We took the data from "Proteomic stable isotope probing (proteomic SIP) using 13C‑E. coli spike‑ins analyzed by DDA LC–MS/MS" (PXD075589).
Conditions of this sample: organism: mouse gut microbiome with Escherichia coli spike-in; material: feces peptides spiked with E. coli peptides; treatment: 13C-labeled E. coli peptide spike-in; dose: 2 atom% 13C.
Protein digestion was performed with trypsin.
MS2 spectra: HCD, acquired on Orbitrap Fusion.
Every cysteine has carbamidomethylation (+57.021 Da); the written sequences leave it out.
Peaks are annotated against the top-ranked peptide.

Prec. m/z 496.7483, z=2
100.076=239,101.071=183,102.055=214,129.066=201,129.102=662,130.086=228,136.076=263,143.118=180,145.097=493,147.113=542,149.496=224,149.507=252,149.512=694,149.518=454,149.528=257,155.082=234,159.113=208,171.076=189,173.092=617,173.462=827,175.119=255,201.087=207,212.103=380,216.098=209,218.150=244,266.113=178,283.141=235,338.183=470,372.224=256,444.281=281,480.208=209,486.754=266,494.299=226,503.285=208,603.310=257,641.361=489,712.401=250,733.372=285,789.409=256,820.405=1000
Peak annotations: y(1) 147.113 | y(2) 218.150 | y(5) 503.285 | y(7) 733.372 | y(8) 820.405 | b(2) 173.092 | y(1)-H2O 129.102 | y(1)-NH3 130.086 | b(2)-H2O 155.082 | a(2) 145.097 | Imm-E 102.055
Proposed peptides:
1. ATSTEDGLAK - 99%
Mods: none
Chemical formula: C40H69N11O18
Mass error: -0.2 ppm
Share of listed intensity explained: 35%
Bond coverage: 5 of 9
Measured neutral mass: 991.482 Da
Order not shown by the fragments: A1-T2, T4-E5, D6-L8